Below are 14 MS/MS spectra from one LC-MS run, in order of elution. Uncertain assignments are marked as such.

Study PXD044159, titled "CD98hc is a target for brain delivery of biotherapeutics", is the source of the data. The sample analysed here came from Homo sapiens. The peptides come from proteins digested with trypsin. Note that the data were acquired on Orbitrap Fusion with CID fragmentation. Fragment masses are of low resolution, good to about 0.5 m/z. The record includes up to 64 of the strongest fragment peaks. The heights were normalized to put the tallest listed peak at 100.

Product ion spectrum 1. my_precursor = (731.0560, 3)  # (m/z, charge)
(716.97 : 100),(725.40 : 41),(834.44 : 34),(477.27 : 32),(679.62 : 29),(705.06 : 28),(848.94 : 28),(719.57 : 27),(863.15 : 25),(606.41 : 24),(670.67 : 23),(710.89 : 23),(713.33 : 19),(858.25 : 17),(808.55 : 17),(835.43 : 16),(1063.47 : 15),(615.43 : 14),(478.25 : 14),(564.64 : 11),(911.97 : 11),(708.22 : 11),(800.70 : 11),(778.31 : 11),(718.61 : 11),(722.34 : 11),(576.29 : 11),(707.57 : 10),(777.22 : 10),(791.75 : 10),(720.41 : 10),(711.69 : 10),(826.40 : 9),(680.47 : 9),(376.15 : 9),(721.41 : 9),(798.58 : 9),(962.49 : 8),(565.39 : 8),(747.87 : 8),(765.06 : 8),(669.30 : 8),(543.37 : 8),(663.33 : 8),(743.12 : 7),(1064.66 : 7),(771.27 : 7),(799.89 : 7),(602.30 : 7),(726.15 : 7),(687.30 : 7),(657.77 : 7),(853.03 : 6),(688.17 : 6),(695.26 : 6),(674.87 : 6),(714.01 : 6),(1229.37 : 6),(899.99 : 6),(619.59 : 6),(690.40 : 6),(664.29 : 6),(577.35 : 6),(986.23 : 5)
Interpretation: (+229.16)-GRASSHSSQ(+0.98)TQGGGSVTK(+229.16) - toss-up, 45%; or (+229.16)-GR(+0.98)ASSHSSQTQGGGSVTK(+229.16) - long shot, 35%
Identified fragments under the best match: {"725.40": "prec-H2O^3+", "834.44": "y7", "477.27": "y2", "679.62": "b11^2+", "848.94": "b16-H2O^2+", "858.25": "b16^2+", "808.55": "b15^2+", "835.43": "y7 M+1", "1063.47": "y9", "615.43": "b10^2+", "564.64": "b9^2+", "708.22": "b12^2+", "576.29": "y3", "777.22": "y6", "376.15": "y1", "962.49": "y8", "765.06": "b14^2+", "663.33": "y4", "1064.66": "y9 M+1", "674.87": "y12-H2O^2+", "1229.37": "b10"}

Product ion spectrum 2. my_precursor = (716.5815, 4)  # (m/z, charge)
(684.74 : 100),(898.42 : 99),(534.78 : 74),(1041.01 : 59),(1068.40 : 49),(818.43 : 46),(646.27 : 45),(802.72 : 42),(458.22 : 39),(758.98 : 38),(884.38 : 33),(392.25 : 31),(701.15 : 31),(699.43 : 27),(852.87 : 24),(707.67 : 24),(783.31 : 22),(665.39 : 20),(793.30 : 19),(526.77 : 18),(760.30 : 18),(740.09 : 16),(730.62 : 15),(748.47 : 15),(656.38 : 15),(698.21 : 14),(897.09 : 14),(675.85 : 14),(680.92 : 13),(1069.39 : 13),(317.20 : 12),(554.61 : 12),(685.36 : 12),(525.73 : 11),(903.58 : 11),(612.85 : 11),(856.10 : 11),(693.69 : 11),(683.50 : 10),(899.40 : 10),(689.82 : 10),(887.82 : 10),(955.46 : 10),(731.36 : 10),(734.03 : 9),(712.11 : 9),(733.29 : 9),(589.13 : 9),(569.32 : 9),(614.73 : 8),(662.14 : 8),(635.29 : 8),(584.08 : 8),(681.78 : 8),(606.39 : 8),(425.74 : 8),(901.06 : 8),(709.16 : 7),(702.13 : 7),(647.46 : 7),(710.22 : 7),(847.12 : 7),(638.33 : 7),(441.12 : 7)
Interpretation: (+229.16)-GSP(+15.99)GRP(+15.99)GPP(+15.99)GSSGPP(+15.99)GC(+57.02)P(+15.99)GDHGMP(+15.99)GLR - likely, 65%
Identified fragments: {"684.74": "b13^2+", "898.42": "y8 or b17^2+", "534.78": "y10^2+", "1041.01": "b20^2+", "1068.40": "y10", "818.43": "b16^2+", "646.27": "y6", "802.72": "b23^3+", "458.22": "y4", "758.98": "b22^3+", "392.25": "y7^2+", "783.31": "y7", "793.30": "y24^3+", "748.47": "y14^2+", "656.38": "b12^2+", "675.85": "b13-H2O^2+", "1069.39": "y10 M+1", "612.85": "b11^2+", "955.46": "y9", "712.11": "prec-H2O^4+", "733.29": "b14^2+", "569.32": "b10^2+", "614.73": "y11^2+", "647.46": "y6 M+1"}

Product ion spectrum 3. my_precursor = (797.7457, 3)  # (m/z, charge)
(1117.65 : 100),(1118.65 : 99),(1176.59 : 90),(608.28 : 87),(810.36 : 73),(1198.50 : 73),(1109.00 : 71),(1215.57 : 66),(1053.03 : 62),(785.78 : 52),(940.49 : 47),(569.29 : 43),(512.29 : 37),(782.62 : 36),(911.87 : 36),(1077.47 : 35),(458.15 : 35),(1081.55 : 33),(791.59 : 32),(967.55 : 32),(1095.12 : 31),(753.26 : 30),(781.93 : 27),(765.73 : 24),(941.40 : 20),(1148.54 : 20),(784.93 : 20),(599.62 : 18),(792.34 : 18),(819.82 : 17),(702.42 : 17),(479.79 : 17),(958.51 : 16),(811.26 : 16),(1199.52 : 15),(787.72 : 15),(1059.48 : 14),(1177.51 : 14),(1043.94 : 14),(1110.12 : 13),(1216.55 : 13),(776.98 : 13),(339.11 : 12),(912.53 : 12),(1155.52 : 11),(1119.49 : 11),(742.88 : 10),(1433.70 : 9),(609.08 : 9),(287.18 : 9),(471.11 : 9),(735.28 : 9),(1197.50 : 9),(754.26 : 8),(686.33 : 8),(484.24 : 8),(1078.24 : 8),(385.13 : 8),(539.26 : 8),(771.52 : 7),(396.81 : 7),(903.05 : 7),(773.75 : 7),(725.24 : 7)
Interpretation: (+229.16)-GPQGPSGPP(+15.99)GVP(+15.99)GSP(+15.99)GSSRP(+15.99)GLR - likely, 75%
Identified fragments: {"1176.59": "b11", "608.28": "y12^2+", "810.36": "b7", "1109.00": "b22^2+", "1215.57": "y12", "1053.03": "y22^2+", "940.49": "y20^2+", "569.29": "b4", "512.29": "b3", "911.87": "y19^2+", "1077.47": "b10", "458.15": "y4", "791.59": "y16^2+", "967.55": "b19^2+", "753.26": "b6", "819.82": "y17^2+", "702.42": "y22^3+", "479.79": "y9^2+", "958.51": "y9", "811.26": "b7 M+1", "1059.48": "b10-H2O", "1177.51": "b11 M+1", "1216.55": "y12 M+1", "742.88": "y15^2+", "1433.70": "b14", "287.18": "b1", "735.28": "b6-H2O", "1197.50": "y12-H2O", "754.26": "b6 M+1", "686.33": "y14^2+", "484.24": "a3", "539.26": "b10^2+", "903.05": "y19-H2O^2+", "773.75": "b15^2+"}

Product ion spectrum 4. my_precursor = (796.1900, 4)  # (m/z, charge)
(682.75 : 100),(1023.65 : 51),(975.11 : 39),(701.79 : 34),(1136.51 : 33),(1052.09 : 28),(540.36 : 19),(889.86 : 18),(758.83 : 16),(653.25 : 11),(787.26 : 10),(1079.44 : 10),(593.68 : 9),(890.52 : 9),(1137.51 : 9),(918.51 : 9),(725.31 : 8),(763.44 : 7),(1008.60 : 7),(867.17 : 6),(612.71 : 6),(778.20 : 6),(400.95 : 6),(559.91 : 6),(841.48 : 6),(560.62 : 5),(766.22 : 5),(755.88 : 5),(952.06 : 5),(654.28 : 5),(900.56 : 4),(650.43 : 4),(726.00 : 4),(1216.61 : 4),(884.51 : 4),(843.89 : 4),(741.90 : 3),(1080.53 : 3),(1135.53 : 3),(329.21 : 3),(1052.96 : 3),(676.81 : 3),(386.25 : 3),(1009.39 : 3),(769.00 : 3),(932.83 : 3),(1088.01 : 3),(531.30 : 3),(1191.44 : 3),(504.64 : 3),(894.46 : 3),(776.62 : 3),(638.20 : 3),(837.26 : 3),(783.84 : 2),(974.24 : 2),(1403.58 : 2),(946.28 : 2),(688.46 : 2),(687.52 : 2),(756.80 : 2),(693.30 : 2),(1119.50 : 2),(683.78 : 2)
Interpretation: (+229.16)-VGPP(+15.99)GPSGNAGPP(+15.99)GPP(+15.99)GPAGK(+229.16)EGGK(+229.16)GPR - likely, 65%
Identified fragments: {"682.75": "y17^3+", "1023.65": "y17^2+", "975.11": "y16^2+", "701.79": "y18^3+", "1136.51": "b11", "1052.09": "y18^2+", "540.36": "b10^2+", "889.86": "y14^2+", "653.25": "b5", "1079.44": "b10", "593.68": "y14^3+", "1137.51": "b11 M+1", "918.51": "y15^2+", "1008.60": "b9", "654.28": "b5 M+1", "884.51": "b18^2+", "1080.53": "b10 M+1", "386.25": "b2", "894.46": "b8", "837.26": "b7", "1403.58": "b14", "1119.50": "b11-NH3"}

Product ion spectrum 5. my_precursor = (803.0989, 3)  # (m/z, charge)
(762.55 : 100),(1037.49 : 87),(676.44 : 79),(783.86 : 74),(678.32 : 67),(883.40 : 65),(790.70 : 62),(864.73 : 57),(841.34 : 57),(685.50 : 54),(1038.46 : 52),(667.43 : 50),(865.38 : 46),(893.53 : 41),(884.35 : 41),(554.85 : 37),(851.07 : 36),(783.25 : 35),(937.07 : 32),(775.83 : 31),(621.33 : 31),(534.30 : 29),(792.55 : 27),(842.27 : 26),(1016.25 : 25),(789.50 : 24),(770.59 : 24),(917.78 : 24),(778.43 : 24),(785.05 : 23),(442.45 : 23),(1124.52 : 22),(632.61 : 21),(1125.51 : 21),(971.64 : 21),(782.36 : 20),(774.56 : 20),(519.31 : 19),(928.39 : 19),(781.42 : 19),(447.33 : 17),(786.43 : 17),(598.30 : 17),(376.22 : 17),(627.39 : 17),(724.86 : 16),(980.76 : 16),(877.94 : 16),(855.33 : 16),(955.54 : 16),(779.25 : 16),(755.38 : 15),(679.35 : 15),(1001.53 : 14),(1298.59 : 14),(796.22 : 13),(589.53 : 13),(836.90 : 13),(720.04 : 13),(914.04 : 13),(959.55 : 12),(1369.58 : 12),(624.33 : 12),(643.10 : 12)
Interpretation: (+229.16)-FIHQQPQSSSPVYGSSAK(+229.16) picked at isotope +1 - very likely, 90%
PTMs: a TMT 6/10/11-plex tag on the N-terminus and a TMT 6/10/11-plex tag on K18 | Molecular formula: C102[13C]8H170N26[15N]2O32 | Calculated monoisotopic mass: 2405.2745 Da | Protein match: Paxillin (PXN, P49023) | Residues: 76-93
Identified fragments: {"762.55": "y13^2+", "1037.49": "y8", "676.44": "b10-H2O^2+", "783.86": "b12^2+", "678.32": "y5", "883.40": "b5", "864.73": "b13^2+", "841.34": "y6", "685.50": "b10^2+", "1038.46": "y8 M+1", "893.53": "b14^2+", "884.35": "b5 M+1", "554.85": "b7^2+", "937.07": "b15^2+", "621.33": "y4", "534.30": "y3", "842.27": "y6 M+1", "1016.25": "b17^2+", "442.45": "b5^2+", "1124.52": "y9", "971.64": "b16-H2O^2+", "774.56": "b12-H2O^2+", "519.31": "y8^2+", "447.33": "y2", "598.30": "b8^2+", "376.22": "y1", "627.39": "b3", "724.86": "b11-H2O^2+", "980.76": "b16^2+", "755.38": "b4", "679.35": "y5 M+1", "1298.59": "y11", "1369.58": "b10"}

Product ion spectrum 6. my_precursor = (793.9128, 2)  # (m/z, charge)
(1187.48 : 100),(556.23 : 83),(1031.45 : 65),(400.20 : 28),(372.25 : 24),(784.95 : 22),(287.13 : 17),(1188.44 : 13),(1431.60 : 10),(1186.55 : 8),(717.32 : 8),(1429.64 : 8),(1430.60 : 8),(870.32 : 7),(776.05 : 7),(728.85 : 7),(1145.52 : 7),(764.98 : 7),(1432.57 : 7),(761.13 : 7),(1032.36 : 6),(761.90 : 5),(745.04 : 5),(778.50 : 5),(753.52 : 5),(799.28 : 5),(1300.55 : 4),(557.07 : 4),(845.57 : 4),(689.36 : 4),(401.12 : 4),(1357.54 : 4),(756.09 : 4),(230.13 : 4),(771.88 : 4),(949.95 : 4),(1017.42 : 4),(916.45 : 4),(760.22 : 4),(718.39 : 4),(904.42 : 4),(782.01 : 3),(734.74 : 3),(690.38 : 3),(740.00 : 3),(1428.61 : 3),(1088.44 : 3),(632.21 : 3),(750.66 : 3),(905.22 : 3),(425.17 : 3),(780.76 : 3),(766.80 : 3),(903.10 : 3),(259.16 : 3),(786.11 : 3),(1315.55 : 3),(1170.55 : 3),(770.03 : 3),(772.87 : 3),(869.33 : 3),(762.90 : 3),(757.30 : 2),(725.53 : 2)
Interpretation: (+229.16)-GIP(+15.99)GFAGADGGP(+15.99)GPR - likely, 75%
Identified fragments: {"1187.48": "y13", "556.23": "y6", "1031.45": "b9", "400.20": "b2", "372.25": "a2", "784.95": "prec-H2O^2+", "287.13": "b1", "1188.44": "y13 M+1", "717.32": "b5", "870.32": "y10", "1145.52": "b11", "1032.36": "b9 M+1", "799.28": "y9", "1300.55": "y14", "557.07": "y6 M+1", "689.36": "a5", "401.12": "b2 M+1", "1017.42": "y11", "916.45": "b8", "718.39": "b5 M+1", "1088.44": "b10", "425.17": "y4-NH3", "259.16": "a1", "1315.55": "b13", "1170.55": "y13-NH3"}

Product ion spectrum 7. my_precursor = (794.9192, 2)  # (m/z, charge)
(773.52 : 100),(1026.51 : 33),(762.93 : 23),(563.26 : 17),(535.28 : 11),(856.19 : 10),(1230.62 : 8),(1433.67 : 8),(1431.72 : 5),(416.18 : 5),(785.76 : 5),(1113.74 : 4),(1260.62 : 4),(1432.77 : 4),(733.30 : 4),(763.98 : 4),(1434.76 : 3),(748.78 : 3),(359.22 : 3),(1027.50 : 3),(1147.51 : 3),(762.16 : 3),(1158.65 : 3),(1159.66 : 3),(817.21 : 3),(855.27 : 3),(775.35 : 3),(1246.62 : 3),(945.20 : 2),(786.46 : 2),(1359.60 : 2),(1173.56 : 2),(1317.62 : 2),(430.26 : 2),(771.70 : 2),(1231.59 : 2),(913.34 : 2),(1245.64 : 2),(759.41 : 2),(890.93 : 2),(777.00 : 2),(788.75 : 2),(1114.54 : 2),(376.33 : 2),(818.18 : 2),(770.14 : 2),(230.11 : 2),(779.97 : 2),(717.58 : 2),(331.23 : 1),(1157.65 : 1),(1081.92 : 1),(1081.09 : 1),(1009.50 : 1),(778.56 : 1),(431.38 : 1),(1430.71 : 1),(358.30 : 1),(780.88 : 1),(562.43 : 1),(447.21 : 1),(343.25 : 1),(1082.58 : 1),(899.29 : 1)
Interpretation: (+229.16)-EGFP(+15.99)GPP(+15.99)GFIGPR - likely, 75%
Identified fragments: {"1026.51": "y10", "563.26": "b3", "535.28": "a3", "1230.62": "y12", "416.18": "b2", "1260.62": "b10", "733.30": "b5", "359.22": "b1", "1027.50": "y10 M+1", "1147.51": "b9", "1173.56": "y11", "1317.62": "b11", "1231.59": "y12 M+1"}

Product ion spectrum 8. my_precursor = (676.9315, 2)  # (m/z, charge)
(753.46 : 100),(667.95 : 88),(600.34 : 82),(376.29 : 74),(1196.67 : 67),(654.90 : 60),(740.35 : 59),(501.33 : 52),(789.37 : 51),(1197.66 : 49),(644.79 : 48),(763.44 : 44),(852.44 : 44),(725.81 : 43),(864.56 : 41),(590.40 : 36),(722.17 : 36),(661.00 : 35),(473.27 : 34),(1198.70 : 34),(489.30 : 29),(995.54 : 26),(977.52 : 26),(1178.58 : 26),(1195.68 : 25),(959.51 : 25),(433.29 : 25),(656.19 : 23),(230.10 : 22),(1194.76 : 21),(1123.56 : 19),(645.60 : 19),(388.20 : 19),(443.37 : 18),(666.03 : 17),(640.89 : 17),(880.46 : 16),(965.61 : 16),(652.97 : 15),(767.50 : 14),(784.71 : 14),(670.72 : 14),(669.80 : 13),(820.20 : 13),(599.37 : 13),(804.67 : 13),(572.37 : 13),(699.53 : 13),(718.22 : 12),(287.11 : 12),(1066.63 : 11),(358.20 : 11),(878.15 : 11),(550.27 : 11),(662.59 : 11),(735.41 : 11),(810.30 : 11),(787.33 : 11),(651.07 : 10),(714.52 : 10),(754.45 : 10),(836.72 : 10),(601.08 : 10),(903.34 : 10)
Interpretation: (+229.16)-GTLVYTIK(+229.16) - near certain, 99%
PTMs: a TMT 6/10/11-plex tag on the N-terminus and a TMT 6/10/11-plex tag on K8 | Molecular formula: C58[13C]8H111N11[15N]2O16 | Calculated monoisotopic mass: 1351.8481 Da | Precursor error: +0.3 ppm | Protein match: Metalloproteinase inhibitor 3 (TIMP3, P35625) | Residues: 58-65
Identified fragments: {"753.46": "y4", "667.95": "prec-H2O^2+", "600.34": "b4", "376.29": "y1", "501.33": "b3", "763.44": "b5", "852.44": "y5", "864.56": "b6", "590.40": "y3", "473.27": "a3", "489.30": "y2", "977.52": "b7", "959.51": "b7-H2O", "388.20": "b2", "965.61": "y6", "572.37": "y3-H2O or a4", "287.11": "b1", "1066.63": "y7", "358.20": "y1-H2O", "735.41": "y4-H2O or a5", "754.45": "y4 M+1"}

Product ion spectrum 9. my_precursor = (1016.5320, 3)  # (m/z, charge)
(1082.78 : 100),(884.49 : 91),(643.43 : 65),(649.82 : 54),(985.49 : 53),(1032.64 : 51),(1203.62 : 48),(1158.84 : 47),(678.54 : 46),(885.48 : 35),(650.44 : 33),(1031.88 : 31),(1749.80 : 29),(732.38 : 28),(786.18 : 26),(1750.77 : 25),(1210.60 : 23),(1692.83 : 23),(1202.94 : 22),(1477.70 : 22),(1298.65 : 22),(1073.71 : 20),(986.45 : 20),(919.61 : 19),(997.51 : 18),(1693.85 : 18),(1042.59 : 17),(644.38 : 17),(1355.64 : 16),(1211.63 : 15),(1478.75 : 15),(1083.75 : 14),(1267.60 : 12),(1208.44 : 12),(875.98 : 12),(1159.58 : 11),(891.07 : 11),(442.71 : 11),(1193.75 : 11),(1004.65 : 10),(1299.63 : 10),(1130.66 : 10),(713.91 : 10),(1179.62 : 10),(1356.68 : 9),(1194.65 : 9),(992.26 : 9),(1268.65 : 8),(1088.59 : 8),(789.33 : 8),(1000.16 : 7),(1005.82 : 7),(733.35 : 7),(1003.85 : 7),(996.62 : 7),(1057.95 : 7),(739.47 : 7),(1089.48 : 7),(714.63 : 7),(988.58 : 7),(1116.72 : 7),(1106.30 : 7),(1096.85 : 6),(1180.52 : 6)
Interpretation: (+229.16)-GSDGSVGPVGPAGPIGSAGPP(+15.99)GFP(+15.99)GAP(+15.99)GPK(+229.16) - long shot, 35%
Identified fragments: {"1082.78": "b23^2+", "884.49": "y7", "643.43": "y4", "649.82": "y11^2+", "985.49": "b9", "1158.84": "y24^2+", "678.54": "y12^2+", "885.48": "y7 M+1", "1031.88": "y21^2+", "1749.80": "b19", "732.38": "b6", "786.18": "y15^2+", "1750.77": "b19 M+1", "1210.60": "b12", "1692.83": "b18", "1202.94": "b26^2+", "1477.70": "b15", "1298.65": "y11", "1073.71": "b23-H2O^2+", "986.45": "b9 M+1", "919.61": "y18^2+", "1693.85": "b18 M+1", "1042.59": "b10", "644.38": "y4 M+1", "1355.64": "y12", "1211.63": "b12 M+1", "1478.75": "b15 M+1", "1267.60": "b13", "1208.44": "y25^2+", "891.07": "y17^2+", "442.71": "y7^2+", "1299.63": "y11 M+1", "713.91": "y13^2+", "1356.68": "y12 M+1", "1268.65": "b13 M+1", "1088.59": "y9", "789.33": "b7", "1000.16": "b22-H2O^2+", "733.35": "b6 M+1", "1003.85": "y20^2+", "739.47": "b15^2+"}

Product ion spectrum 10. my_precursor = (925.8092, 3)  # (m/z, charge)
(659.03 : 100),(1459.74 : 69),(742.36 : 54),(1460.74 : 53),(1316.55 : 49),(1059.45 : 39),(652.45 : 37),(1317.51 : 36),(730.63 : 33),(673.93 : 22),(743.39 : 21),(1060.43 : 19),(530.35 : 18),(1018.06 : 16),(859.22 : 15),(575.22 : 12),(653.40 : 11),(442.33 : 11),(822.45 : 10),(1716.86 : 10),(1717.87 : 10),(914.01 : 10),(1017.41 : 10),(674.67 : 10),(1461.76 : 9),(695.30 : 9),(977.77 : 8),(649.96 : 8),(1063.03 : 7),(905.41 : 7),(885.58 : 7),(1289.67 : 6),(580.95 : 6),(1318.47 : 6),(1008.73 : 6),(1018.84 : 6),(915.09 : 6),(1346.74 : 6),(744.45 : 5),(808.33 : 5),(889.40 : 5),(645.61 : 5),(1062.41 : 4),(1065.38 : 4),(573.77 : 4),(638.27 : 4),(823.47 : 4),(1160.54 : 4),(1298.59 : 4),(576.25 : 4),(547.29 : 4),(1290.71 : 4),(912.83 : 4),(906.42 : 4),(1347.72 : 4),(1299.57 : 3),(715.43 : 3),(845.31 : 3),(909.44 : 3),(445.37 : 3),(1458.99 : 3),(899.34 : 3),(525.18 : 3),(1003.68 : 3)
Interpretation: (+229.16)-IVPLP(+15.99)GPP(+15.99)GAEGLP(+15.99)GSP(+15.99)GFP(+15.99)GPQGDR - long shot, 35%
Identified fragments: {"659.03": "y13^2+", "1459.74": "b13", "742.36": "y7", "1460.74": "b13 M+1", "1316.55": "y13", "1059.45": "y10", "652.45": "b4", "1317.51": "y13 M+1", "730.63": "b13^2+", "673.93": "b12^2+", "743.39": "y7 M+1", "1060.43": "y10 M+1", "530.35": "y10^2+", "859.22": "b16^2+", "653.40": "b4 M+1", "442.33": "b2", "822.45": "b6", "1716.86": "b16", "1717.87": "b16 M+1", "1017.41": "b19^2+", "1289.67": "b11", "1346.74": "b12", "808.33": "y16^2+", "889.40": "y8", "1062.41": "y22^2+", "573.77": "y11^2+", "823.47": "b6 M+1", "1160.54": "b10", "1298.59": "y13-H2O", "1290.71": "b11 M+1", "1347.72": "b12 M+1", "715.43": "y14^2+", "445.37": "y8^2+"}

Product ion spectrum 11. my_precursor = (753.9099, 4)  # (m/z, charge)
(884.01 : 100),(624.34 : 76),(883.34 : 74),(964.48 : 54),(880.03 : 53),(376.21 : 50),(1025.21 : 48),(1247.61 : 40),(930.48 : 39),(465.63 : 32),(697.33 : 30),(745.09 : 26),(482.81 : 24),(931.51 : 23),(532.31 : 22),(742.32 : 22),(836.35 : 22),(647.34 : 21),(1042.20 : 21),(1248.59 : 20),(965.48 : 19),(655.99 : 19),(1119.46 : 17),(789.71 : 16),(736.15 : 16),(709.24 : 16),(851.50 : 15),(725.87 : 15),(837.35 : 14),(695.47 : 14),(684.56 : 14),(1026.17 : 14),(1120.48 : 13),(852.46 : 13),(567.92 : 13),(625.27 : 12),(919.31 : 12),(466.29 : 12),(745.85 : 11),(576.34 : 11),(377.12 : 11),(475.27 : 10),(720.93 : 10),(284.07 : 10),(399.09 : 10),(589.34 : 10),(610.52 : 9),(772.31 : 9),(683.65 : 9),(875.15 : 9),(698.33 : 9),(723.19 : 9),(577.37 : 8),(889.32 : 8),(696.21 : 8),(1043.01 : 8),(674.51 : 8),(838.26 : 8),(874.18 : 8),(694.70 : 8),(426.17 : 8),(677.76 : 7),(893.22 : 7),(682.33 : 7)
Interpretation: (+229.16)-GPQGQPGLP(+15.99)GLP(+15.99)GPMGPP(+15.99)GLP(+15.99)GIDGVK(+229.16) - long shot, 35%
Identified fragments: {"624.34": "b11^2+", "883.34": "y16^2+", "964.48": "b8", "376.21": "y1", "1025.21": "y19^2+", "1247.61": "b11", "930.48": "y7", "465.63": "y7^2+", "697.33": "b5", "931.51": "y7 M+1", "532.31": "y3", "647.34": "y4", "1042.20": "b20^2+", "1248.59": "b11 M+1", "965.48": "b8 M+1", "655.99": "y11^2+", "709.24": "b13^2+", "851.50": "b7", "684.56": "y12^2+", "377.12": "y1 M+1", "475.27": "y2", "698.33": "b5 M+1", "426.17": "b7^2+"}

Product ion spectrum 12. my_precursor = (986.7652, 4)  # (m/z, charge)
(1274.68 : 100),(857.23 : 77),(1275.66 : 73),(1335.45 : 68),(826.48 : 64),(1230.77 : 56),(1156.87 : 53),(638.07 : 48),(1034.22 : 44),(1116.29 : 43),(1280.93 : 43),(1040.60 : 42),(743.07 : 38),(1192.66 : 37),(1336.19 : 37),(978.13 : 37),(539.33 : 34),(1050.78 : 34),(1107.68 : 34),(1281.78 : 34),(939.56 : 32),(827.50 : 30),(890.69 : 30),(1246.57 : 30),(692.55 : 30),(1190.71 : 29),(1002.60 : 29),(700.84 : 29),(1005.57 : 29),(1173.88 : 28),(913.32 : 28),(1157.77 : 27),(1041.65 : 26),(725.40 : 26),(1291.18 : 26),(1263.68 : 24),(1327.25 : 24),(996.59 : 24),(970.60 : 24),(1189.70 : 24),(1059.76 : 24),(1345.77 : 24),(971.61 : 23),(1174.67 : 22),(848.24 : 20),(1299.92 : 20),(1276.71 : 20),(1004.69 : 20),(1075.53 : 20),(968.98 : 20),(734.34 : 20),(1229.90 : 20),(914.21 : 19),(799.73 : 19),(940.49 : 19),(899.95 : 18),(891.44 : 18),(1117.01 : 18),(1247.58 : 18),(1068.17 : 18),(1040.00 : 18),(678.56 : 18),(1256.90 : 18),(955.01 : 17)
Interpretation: (+229.16)-IESSSASLAN(+0.98)GHTLDLNC(+57.02)LVASQAPHTITWYK(+229.16) - likely, 70%; or (+229.16)-IESSSASLANGHTLDLN(+0.98)C(+57.02)LVASQAPHTITWYK(+229.16) - long shot, 15%; or (+229.16)-IESSSASLANGHTLDLNC(+57.02)LVASQAPHTITWYK(+229.16) picked at isotope +1 - long shot, 10%
Protein match: Basement membrane-specific heparan sulfate proteoglycan core protein (HSPG2, P98160) | Residues: 2538-2569
Identified fragments under the best match: {"1274.68": "y8", "1275.66": "y8 M+1", "826.48": "y4", "638.07": "y8^2+", "1116.29": "y17^2+", "1280.93": "y20^2+", "1040.60": "y6", "1192.66": "b21^2+", "539.33": "y2", "1107.68": "b19^2+", "939.56": "y5", "827.50": "y4 M+1", "1190.71": "b10", "1002.60": "y15^2+ or b27^3+", "1173.88": "y18^2+", "1041.65": "y6 M+1", "725.40": "y3", "1291.18": "b23-H2O^2+", "1059.76": "y16^2+", "1345.77": "y9", "1004.69": "b8", "1075.53": "b9", "940.49": "y5 M+1", "891.44": "b7"}

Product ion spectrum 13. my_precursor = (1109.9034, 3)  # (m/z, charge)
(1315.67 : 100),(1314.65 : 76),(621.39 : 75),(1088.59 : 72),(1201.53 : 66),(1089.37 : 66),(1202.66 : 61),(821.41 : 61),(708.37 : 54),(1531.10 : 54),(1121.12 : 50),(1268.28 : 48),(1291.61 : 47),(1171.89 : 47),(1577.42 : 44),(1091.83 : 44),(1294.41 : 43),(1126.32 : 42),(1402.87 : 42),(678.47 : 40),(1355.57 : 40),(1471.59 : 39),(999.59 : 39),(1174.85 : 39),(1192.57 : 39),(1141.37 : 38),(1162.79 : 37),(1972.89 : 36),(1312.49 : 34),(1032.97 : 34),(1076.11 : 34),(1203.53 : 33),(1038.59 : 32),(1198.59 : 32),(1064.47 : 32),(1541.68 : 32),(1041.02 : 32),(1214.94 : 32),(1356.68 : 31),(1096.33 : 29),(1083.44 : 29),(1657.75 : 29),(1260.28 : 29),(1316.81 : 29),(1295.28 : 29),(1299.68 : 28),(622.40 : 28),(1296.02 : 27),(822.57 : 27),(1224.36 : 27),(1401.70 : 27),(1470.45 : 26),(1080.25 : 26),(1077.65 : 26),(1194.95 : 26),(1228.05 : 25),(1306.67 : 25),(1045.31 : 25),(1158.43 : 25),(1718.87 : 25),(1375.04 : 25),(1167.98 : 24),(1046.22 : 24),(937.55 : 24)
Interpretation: (+229.16)-LQETSNWLLSQQQADGSFQDLSPVIHR picked at isotope +1 - likely, 75%
Identified fragments: {"1314.65": "b9", "621.39": "y5", "1088.59": "b7", "1201.53": "b8", "1202.66": "b8 M+1", "821.41": "y7", "708.37": "y6", "678.47": "y12^2+", "1355.57": "y12", "1064.47": "y9", "1541.68": "y14", "1356.68": "y12 M+1", "1657.75": "b12", "622.40": "y5 M+1", "822.57": "y7 M+1", "1401.70": "b10"}

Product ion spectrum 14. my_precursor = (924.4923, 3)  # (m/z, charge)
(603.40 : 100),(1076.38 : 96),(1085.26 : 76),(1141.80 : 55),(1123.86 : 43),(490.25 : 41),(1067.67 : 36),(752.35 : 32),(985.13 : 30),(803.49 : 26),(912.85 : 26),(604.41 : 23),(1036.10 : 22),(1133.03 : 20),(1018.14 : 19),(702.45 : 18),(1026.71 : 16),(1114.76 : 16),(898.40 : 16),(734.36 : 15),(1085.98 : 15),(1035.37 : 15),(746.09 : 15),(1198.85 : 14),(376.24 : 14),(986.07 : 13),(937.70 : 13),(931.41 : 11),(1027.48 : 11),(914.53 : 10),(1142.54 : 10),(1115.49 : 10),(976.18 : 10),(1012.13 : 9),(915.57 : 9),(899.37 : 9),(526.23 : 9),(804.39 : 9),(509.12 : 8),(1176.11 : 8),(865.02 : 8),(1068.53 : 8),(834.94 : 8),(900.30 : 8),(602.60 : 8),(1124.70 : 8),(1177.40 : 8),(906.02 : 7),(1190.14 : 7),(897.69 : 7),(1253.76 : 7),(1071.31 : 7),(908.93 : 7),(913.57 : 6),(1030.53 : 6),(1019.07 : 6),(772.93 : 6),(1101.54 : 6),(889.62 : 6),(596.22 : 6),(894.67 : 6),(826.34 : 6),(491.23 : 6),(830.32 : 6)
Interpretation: QHFIPFQPVAGENDFLQTVINK(+229.16) - very likely, 90%
PTMs: a TMT 6/10/11-plex tag on K22 | Molecular formula: C126[13C]4H196N31[15N]O35 | Calculated monoisotopic mass: 2770.4645 Da | Precursor error: -3.4 ppm | Protein match: Dedicator of cytokinesis protein 1 (DOCK1, Q14185) | Residues: 346-367
Identified fragments: {"603.40": "y3", "1085.26": "b19^2+", "1141.80": "b20^2+", "1123.86": "y18^2+", "490.25": "y2", "752.35": "b6-H2O", "985.13": "b17^2+", "803.49": "y5", "604.41": "y3 M+1", "1133.03": "b20-NH3^2+ or b20-H2O^2+", "702.45": "y4", "1026.71": "b18-H2O^2+ or y7-H2O", "1114.76": "y18-H2O^2+", "898.40": "b7", "1035.37": "b18^2+", "1198.85": "b21^2+", "376.24": "y1", "937.70": "y15^2+", "931.41": "y6", "914.53": "y6-NH3", "976.18": "b17-H2O^2+", "899.37": "b7 M+1", "526.23": "b4", "804.39": "y5 M+1", "1253.76": "y20^2+", "913.57": "y6-H2O", "491.23": "y2 M+1"}